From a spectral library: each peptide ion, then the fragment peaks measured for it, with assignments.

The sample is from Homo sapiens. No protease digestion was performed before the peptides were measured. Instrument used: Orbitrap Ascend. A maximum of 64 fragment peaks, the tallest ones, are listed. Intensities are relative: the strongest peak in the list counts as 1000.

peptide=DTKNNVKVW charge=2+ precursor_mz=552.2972
110.071	30;
129.102	284;
136.076	83;
146.060	29;
159.092	36 "imm(W)";
181.061	35;
187.108	23;
188.071	287;
189.087	35 "a2";
199.072	29 "b2-H2O";
201.124	23;
203.081	21;
205.097	133 "y1";
217.082	130 "b2";
228.170	30 "internal VK";
229.094	22 "internal NN";
230.150	24 "internal TK";
245.077	62;
265.119	48;
293.112	24;
304.166	163 "y2";
356.194	37;
359.120	32;
432.262	49 "y3";
436.254	67;
441.281	21 "internal NVKV";
441.745	29;
444.259	90 "y7 2+";
456.258	35 "internal KNNV";
459.220	26 "b4";
485.235	24;
555.326	68;
568.263	25;
573.262	25 "b5";
632.272	49;
644.336	22 "a6";
654.322	30 "b6-H2O";
655.306	89 "b6-NH3";
665.415	22;
672.333	202 "b6";
683.421	27;
737.397	46;
745.356	59;
759.421	105 "y6";
773.374	30;
783.404	41 "b7-NH3";
784.395	28;
784.469	94;
795.404	40;
800.425	140 "b7";
809.384	44;
811.379	42;
842.381	31;
859.404	108;
874.452	94;
877.440	71;
881.484	186 "b8-H2O";
887.514	44 "y7";
899.496	399 "b8";
988.557	292 "y8";
999.416	46;
1067.534	67;
1084.560	140;
1103.582	1000 "p"
Estimated confidence: 99%